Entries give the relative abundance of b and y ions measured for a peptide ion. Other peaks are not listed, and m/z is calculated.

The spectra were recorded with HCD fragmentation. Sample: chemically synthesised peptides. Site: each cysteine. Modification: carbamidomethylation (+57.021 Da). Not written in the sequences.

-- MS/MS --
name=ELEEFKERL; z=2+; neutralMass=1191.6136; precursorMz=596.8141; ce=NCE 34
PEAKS
(132.102) 2 (y1) | (243.134) 40 (b2) | (273.174) 3 (y4++) | (288.203) 24 (y2) | (346.708) 14 (y5++) |
(372.177) 12 (b3) | (411.229) 8 (y6++) | (417.246) 42 (y3) | (475.751) 35 (y7++) | (501.219) 4 (b4) |
(531.267) 48 (b8++) | (532.293) 26 (y8++) | (545.341) 68 (y4) | (692.409) 95 (y5) | (821.452) 79 (y6) |
(905.425) 1 (b7) | (950.494) 100 (y7) | (1063.578) 5 (y8)

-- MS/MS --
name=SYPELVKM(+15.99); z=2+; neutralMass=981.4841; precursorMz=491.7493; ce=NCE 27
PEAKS
(166.053) 3 (y1) | (251.103) 8 (b2) | (294.148) 7 (y2) | (366.702) 100 (y6++) | (393.217) 3 (y3) |
(448.233) 1 (y7++) | (506.301) 7 (y4) | (635.343) 6 (y5) | (732.396) 36 (y6)

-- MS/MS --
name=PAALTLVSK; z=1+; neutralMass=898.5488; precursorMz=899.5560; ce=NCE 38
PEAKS
(147.113) 5 (y1) | (169.097) 40 (b2) | (234.145) 19 (y2) | (240.134) 100 (b3) | (333.213) 8 (y3) |
(353.218) 26 (b4) | (446.297) 6 (y4) | (454.266) 35 (b5) | (547.345) 7 (y5) | (567.350) 9 (b6)

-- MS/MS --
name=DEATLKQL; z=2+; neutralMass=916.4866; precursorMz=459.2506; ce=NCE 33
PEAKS
(132.102) 14 (y1) | (245.077) 100 (b2) | (260.160) 16 (y2) | (301.697) 1 (y5++) | (316.114) 14 (b3) |
(388.255) 31 (y3) | (417.162) 9 (b4) | (501.340) 12 (y4) | (530.246) 2 (b5) | (602.387) 13 (y5) |
(673.424) 20 (y6) | (786.399) 7 (b7)

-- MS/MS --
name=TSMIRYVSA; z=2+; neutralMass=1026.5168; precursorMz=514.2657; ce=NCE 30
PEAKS
(177.087) 77 (y2) | (189.087) 45 (b2) | (276.155) 3 (y3) | (295.160) 3 (b5++) | (320.127) 6 (b3) |
(376.692) 10 (b6++) | (420.226) 4 (y7++) | (426.226) 4 (b7++) | (439.219) 3 (y4) | (469.742) 3 (b8++) |
(589.313) 18 (b5) | (595.320) 30 (y5) | (708.404) 58 (y6) | (752.376) 30 (b6) | (839.444) 100 (y7) |
(851.444) 54 (b7) | (926.476) 31 (y8) | (938.476) 7 (b8)

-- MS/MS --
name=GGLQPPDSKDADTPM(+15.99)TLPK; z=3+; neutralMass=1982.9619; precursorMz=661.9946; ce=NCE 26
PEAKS
(228.134) 14 (b3) | (244.166) 4 (y2) | (351.696) 2 (y6++) | (356.193) 11 (b4) | (453.246) 1 (b5) |
(660.329) 2 (y12++) | (702.385) 4 (y6) | (766.369) 6 (y14++) | (803.433) 2 (y7) | (814.895) 100 (y15++) |
(870.909) 5 (b17++) | (878.925) 2 (y16++) | (918.460) 1 (y8)

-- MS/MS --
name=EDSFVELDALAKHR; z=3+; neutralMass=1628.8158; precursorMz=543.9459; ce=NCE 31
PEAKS
(175.119) 8 (y1) | (245.077) 10 (b2) | (312.178) 11 (y2) | (312.701) 2 (y5++) | (332.109) 4 (b3) |
(348.219) 8 (y6++) | (405.733) 11 (y7++) | (440.273) 8 (y3) | (462.275) 32 (y8++) | (511.310) 17 (y4) |
(526.796) 97 (y9++) | (576.330) 100 (y10++) | (624.394) 9 (y5) | (649.864) 17 (y11++) | (693.380) 24 (y12++) |
(695.431) 9 (y6) | (750.894) 7 (y13++) | (810.458) 14 (y7) | (923.542) 8 (y8) | (1052.585) 5 (y9) |
(1151.653) 1 (y10)

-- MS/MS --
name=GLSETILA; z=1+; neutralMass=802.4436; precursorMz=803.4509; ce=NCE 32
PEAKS
(171.113) 40 (b2) | (203.139) 37 (y2) | (258.145) 44 (b3) | (387.187) 48 (b4) | (488.235) 100 (b5) |
(601.319) 56 (b6)

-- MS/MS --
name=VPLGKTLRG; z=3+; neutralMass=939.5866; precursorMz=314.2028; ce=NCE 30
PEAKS
(197.128) 3 (b2) | (232.140) 5 (y2) | (287.687) 4 (y5++) | (316.198) 15 (y6++) | (345.224) 15 (y3) |
(367.234) 2 (b4) | (372.740) 26 (y7++) | (421.266) 16 (y8++) | (446.272) 35 (y4) | (574.367) 11 (y5) |
(631.389) 100 (y6) | (744.473) 40 (y7)

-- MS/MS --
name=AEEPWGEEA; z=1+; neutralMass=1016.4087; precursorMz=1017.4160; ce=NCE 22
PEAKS
(201.087) 1 (b2) | (330.130) 1 (b3) | (427.182) 2 (b4) | (591.241) 2 (y5) | (613.262) 12 (b5) |
(670.283) 18 (b6) | (688.294) 100 (y6) | (799.326) 46 (b7) | (817.336) 16 (y7) | (928.368) 38 (b8)

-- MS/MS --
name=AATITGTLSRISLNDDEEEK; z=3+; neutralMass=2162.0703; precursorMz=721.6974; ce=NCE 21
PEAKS
(143.081) 8 (b2) | (244.129) 16 (b3) | (276.155) 2 (y2) | (357.213) 9 (b4) | (458.261) 10 (b5) |
(486.777) 3 (b10++) | (515.282) 1 (b6) | (543.319) 2 (b11++) | (586.835) 3 (b12++) | (616.330) 1 (b7) |
(674.323) 16 (y11++) | (717.839) 12 (y12++) | (729.414) 1 (b8) | (764.294) 2 (y6) | (774.381) 7 (y13++) |
(824.905) 10 (y14++) | (853.416) 58 (y15++) | (878.337) 5 (y7) | (903.939) 100 (y16++) | (960.481) 19 (y17++) |
(972.547) 1 (b10) | (991.421) 3 (y8) | (1011.005) 18 (y18++) | (1078.453) 6 (y9)

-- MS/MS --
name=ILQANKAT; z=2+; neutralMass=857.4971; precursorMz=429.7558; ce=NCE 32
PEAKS
(120.066) 61 (y1) | (191.103) 11 (y2) | (227.175) 85 (b2) | (319.198) 61 (y3) | (355.234) 19 (b3) |
(373.214) 13 (y7++) | (433.241) 51 (y4) | (504.278) 100 (y5) | (632.336) 84 (y6) | (739.446) 10 (b7) |
(745.420) 56 (y7)

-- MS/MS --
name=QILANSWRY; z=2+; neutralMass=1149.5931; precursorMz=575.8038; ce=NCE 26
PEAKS
(182.081) 9 (y1) | (242.150) 30 (b2) | (355.234) 8 (b3) | (398.690) 2 (y6++) | (426.271) 3 (b4) |
(455.233) 9 (y7++) | (485.267) 3 (b8++) | (524.262) 11 (y3) | (611.294) 28 (y4) | (725.337) 59 (y5) |
(796.374) 67 (y6) | (909.458) 100 (y7) | (1022.542) 5 (y8)